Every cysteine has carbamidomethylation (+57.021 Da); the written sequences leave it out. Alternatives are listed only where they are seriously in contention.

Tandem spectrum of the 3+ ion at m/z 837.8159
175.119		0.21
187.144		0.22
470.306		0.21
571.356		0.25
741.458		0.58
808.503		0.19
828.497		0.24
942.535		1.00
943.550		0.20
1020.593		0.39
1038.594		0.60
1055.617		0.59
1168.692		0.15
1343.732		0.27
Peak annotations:
mz,ion
175.119,y1 +R
470.306,y4 +PVV
571.356,y5 +T
741.458,y7 +GI
828.497,y8 +S
942.535,y9 +N
1055.617,y10 +L
1168.692,y11 +L
808.503,b8
1038.594,b10 +ET
1343.732,b13 +YAA
Proposed peptide: TGVRPVVVETYAALLNSGITPVVR
Confidence in the match: highly likely
Lower-ranked matches: nothing close
PTMs: none; Elemental formula: C113H191N31O33; Precursor mass error: +1.5 ppm; Bond coverage: 10 of 23; Order taken from the database: T1-V8, E9-T10, Y11-A13, G18-I19, P21-V23

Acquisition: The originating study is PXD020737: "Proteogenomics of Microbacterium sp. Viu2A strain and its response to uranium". The sample was taken from Microbacterium sp. Conditions of this sample: strain: Viu2A. Digested with trypsin. Data were collected on Q Exactive HF.